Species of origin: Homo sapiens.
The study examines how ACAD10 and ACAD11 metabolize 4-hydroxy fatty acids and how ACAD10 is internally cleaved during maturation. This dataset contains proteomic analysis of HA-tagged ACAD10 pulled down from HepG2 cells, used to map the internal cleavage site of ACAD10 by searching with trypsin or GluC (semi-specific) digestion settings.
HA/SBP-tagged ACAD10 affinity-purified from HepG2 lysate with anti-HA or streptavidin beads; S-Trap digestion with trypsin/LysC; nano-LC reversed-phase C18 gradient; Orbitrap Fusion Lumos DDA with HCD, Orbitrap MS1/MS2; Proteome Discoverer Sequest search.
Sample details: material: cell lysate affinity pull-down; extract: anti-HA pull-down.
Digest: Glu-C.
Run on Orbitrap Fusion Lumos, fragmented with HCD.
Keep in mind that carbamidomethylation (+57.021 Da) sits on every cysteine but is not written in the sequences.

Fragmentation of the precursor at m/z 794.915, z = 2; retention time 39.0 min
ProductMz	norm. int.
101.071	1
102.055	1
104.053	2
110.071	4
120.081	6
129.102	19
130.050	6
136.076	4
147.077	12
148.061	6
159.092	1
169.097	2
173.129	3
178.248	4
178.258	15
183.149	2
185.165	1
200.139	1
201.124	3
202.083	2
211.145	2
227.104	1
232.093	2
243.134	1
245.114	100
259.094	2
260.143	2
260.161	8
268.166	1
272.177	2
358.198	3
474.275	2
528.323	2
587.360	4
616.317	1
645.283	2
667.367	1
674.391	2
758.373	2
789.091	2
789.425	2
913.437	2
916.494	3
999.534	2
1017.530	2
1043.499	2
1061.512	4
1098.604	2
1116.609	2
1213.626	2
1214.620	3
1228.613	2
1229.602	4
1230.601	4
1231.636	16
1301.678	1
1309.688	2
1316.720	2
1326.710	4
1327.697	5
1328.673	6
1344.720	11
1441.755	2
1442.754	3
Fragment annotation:
mz,ion
101.071,Imm-Q
102.055,Imm-E
104.053,Imm-M
130.050,y1-H2O
148.061,y1
173.129,internal LS-CO
183.149,internal IP-CO
201.124,internal LS
202.083,internal SN
211.145,internal IP
227.104,y2-H2O
245.114,y2
260.143,b2
358.198,y3
474.275,b4
587.360,b5
616.317,b11^2+
674.391,b6
916.494,b8
999.534,b9-H2O
1098.604,b10-H2O
1116.609,b10
1213.626,b11-H2O
1214.620,b11-NH3
1231.636,b11
1316.720,a12
1326.710,b12-H2O
1327.697,b12-NH3
1344.720,b12
What it could be:
1. MKTILSNQTVDIPE (near certain, 99%)
Modified residues: none | Calculated monoisotopic mass: 1587.8178 Da | Matched intensity: 60% | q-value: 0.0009 | Species: Homo sapiens | Neutral mass: 1587.815 Da